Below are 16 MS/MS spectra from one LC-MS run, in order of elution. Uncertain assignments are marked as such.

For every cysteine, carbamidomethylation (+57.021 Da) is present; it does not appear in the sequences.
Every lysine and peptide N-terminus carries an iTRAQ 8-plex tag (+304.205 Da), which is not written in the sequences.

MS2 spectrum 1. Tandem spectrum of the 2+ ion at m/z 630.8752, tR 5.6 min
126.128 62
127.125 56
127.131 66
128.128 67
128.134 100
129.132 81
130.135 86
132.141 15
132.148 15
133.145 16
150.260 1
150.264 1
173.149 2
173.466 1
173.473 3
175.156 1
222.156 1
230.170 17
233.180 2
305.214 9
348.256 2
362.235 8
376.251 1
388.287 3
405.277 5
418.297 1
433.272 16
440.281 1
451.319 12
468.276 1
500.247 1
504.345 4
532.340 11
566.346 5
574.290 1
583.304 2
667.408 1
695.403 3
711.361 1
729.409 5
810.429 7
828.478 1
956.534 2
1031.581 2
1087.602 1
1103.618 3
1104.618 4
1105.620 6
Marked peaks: no ion series assigned
Peptide call: not identified

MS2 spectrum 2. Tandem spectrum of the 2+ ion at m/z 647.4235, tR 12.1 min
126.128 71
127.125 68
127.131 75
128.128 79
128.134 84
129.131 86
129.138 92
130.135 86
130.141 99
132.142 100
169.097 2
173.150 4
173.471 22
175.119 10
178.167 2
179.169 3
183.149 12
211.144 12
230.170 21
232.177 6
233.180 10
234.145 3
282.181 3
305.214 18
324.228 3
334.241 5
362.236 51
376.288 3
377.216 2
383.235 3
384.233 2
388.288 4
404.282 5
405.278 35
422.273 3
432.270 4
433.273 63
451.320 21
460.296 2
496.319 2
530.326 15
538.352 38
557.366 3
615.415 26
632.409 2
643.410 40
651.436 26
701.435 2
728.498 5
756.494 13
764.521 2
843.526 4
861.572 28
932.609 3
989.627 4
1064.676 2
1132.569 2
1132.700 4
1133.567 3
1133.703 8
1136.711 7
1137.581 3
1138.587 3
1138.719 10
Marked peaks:
ion	m/z
y1	451.32
y2	538.35
y3	651.44
y4	764.52
y5	861.57
y6	932.61
b1	362.24
b2	433.27
b3	530.33
b4	643.41
b5	756.49
b6	843.53
a1	334.24
a2	405.28
a4	615.42
a5	728.50
int(API)	282.18
int(PII)	324.23
tag ion	305.21
Peptide call: GAPIISK (90%)
Chemical formula: C45[13C]14H104N14[15N]2O15
Theoretical neutral mass: 1292.8277 Da

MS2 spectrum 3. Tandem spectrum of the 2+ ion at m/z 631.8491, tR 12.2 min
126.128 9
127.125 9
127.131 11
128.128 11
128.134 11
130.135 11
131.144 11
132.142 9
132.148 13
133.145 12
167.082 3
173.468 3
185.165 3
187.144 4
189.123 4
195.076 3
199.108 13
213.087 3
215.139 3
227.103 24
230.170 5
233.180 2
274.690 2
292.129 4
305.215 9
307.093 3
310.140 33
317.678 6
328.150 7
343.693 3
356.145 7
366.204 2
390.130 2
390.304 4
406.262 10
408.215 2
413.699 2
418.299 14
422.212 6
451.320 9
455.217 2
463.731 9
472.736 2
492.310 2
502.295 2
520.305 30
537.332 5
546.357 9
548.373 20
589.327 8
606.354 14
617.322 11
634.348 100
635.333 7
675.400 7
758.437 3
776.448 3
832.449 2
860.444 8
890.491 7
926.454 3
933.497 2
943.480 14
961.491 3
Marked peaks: no ion series assigned
Peptide call: unknown

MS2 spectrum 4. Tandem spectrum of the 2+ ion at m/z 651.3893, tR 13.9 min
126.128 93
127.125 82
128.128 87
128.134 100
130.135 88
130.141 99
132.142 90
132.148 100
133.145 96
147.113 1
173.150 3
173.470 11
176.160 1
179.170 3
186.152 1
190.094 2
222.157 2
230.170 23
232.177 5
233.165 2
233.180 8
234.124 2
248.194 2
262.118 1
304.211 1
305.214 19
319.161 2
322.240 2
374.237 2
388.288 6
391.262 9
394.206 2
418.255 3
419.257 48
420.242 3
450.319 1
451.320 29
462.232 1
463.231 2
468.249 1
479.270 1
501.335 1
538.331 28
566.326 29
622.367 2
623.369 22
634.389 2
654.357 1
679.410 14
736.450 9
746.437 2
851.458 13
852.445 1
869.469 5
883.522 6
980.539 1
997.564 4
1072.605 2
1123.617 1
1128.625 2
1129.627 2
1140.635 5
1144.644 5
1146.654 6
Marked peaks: no ion series assigned
Peptide call: no confident match

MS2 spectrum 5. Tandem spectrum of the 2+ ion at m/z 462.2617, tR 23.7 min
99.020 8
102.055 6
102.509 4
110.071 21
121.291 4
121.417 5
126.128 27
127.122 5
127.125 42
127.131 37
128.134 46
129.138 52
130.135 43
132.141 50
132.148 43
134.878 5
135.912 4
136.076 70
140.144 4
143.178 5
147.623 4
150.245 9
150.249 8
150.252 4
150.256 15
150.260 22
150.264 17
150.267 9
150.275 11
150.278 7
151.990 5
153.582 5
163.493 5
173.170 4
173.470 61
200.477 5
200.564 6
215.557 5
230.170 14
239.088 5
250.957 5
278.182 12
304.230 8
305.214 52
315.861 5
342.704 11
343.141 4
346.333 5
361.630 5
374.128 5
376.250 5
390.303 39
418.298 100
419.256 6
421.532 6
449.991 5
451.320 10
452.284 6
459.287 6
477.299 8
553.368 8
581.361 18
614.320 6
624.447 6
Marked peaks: no ion series assigned
Peptide call: unknown

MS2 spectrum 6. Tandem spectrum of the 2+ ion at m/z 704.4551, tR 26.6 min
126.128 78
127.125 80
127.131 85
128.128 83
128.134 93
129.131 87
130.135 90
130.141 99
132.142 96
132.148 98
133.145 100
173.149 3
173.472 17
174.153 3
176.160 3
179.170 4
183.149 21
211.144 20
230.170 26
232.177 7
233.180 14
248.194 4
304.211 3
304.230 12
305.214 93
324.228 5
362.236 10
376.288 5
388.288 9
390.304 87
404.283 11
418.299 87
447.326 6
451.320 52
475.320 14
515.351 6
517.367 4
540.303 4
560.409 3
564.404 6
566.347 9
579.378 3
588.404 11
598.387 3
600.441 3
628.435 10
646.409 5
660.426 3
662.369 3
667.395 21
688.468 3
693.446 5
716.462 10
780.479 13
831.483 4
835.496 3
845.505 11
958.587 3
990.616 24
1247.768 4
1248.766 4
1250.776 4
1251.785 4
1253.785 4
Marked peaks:
ion	m/z
y1	451.32
y2	566.35
y3	667.40
y4	780.48
y6	990.62
b1	418.30
b2	515.35
b3	628.44
a1	390.30
a3	600.44
tag ion	305.21
Peptide call: IPIITDK (95%)
Chemical formula: C51[13C]14H114N14[15N]2O17
Theoretical neutral mass: 1406.8958 Da

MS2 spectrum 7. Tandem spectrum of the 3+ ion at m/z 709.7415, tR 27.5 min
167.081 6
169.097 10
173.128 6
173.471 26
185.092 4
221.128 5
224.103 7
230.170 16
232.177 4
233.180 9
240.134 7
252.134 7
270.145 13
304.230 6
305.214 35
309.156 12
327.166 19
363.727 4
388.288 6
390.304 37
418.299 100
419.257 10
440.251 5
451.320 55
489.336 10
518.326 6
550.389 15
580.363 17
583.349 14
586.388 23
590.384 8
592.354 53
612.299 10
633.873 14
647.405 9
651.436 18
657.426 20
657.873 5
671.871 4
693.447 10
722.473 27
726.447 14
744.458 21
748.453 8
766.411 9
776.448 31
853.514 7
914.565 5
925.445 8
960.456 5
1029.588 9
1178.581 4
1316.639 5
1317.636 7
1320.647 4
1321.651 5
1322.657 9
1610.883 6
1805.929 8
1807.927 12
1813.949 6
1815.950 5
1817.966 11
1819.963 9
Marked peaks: no ion series assigned
Peptide call: no peptide assigned

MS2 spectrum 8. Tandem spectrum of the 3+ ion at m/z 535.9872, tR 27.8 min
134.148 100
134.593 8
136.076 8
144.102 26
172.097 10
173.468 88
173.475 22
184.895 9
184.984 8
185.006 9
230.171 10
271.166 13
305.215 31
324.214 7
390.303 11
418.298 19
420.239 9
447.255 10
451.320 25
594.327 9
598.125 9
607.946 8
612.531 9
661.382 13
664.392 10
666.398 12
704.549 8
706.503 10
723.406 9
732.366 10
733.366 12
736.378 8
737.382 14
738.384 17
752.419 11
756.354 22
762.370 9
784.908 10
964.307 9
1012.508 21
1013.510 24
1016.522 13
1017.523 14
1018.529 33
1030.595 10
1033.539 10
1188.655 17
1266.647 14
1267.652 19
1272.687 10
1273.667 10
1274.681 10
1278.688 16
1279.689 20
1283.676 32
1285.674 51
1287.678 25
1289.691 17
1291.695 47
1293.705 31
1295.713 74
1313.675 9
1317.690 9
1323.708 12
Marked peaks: no ion series assigned
Peptide call: no peptide assigned

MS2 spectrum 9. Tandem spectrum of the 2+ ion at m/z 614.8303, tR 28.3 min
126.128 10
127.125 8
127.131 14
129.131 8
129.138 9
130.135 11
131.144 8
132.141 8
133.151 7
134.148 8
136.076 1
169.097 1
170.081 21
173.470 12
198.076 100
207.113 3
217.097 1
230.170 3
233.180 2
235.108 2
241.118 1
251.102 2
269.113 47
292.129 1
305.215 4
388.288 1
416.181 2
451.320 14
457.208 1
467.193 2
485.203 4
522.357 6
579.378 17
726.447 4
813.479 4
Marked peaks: no ion series assigned
Peptide call: unidentified

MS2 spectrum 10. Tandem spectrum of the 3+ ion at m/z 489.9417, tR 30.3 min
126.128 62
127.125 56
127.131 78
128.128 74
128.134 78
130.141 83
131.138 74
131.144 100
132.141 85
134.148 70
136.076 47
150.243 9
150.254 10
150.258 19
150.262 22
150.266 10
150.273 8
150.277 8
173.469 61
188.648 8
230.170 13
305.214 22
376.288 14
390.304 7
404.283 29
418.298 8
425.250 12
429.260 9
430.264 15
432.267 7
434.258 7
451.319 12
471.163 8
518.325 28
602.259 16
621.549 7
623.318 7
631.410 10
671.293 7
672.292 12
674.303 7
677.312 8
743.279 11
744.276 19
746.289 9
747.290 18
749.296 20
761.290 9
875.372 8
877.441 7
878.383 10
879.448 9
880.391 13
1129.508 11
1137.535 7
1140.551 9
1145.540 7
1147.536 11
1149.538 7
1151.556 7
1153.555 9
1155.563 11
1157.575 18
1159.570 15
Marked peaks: no ion series assigned
Peptide call: no reliable match

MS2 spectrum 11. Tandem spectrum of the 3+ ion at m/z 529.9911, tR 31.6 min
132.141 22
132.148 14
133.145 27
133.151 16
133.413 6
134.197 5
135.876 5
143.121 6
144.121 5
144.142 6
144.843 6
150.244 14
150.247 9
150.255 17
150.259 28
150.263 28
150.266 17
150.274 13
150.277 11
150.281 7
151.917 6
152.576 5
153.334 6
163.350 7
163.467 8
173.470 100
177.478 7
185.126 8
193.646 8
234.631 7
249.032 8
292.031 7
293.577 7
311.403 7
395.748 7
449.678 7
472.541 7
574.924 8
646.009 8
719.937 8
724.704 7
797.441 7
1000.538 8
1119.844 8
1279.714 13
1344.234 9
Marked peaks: no ion series assigned
Peptide call: none found

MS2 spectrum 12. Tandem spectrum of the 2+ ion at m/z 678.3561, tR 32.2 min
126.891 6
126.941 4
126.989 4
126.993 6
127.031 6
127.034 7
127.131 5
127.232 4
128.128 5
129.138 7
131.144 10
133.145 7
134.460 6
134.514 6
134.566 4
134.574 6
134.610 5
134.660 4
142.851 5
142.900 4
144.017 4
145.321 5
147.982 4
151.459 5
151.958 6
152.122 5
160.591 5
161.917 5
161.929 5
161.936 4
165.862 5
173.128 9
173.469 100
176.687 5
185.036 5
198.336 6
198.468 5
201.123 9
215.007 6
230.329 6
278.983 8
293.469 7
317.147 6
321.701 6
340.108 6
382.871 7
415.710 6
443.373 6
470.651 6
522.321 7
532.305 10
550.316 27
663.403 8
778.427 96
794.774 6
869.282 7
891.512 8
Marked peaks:
ion	m/z
b3	550.32
b4	663.40
b5	778.43
b6	891.51
b3-18	532.31
a3	522.32
Peptide call: GSTLDIMSID (80%)

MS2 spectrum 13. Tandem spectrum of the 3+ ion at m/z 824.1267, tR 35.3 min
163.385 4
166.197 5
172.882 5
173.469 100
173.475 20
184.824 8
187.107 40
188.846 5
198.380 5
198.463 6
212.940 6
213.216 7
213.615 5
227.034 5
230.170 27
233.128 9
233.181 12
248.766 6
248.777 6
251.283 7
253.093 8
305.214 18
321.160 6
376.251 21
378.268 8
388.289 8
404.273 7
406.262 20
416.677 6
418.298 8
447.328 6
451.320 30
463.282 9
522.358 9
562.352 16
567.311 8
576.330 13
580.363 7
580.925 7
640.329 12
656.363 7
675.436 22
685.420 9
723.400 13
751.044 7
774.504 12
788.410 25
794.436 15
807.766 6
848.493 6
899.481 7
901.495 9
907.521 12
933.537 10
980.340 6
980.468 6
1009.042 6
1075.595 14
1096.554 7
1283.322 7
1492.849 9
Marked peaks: no ion series assigned
Peptide call: unidentified

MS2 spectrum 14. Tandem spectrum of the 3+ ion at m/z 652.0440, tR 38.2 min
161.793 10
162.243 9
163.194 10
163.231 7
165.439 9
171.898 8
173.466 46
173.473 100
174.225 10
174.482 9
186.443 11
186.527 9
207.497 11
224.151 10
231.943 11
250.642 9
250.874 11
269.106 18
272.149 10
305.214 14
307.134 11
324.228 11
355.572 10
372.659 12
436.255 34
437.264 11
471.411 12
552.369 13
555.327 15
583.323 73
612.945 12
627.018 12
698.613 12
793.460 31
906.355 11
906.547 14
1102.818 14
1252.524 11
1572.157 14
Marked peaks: no ion series assigned
Peptide call: no confident match

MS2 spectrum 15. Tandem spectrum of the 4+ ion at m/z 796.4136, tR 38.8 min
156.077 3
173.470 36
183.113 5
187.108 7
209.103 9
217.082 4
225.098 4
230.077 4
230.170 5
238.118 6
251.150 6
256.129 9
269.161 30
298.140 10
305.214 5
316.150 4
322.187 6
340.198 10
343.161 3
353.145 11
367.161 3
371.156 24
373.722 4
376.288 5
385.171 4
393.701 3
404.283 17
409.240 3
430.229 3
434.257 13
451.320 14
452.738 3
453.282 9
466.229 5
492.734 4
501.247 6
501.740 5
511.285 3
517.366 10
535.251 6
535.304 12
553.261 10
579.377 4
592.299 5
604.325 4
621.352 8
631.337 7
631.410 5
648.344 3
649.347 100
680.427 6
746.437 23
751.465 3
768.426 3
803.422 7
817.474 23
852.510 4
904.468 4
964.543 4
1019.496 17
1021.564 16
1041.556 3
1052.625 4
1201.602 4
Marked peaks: no ion series assigned
Peptide call: no confident match

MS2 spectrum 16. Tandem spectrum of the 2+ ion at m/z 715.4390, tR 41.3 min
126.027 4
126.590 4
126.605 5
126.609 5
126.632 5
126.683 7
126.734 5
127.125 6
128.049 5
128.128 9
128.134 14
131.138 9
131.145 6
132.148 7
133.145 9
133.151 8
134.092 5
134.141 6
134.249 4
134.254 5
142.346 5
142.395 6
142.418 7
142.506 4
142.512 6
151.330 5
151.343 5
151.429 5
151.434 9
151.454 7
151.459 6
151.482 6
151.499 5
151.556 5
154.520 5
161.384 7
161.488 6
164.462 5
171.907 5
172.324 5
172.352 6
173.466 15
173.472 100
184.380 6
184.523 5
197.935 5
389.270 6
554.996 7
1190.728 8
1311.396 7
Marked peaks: no ion series assigned
Peptide call: no peptide assigned

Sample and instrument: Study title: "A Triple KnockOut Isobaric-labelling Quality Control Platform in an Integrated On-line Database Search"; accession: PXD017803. This sample is of Saccharomyces cerevisiae origin. The study presents a quality control platform for isobaric-tag (TMTpro) quantification built on a Triple Knock-Out yeast digest standard, in which knockout channels reveal ratio compression from ion interference. Labelled standard digests are acquired with different acquisition methods to compare interference and instrument performance. The peptides come from proteins digested with trypsin. These are HCD spectra.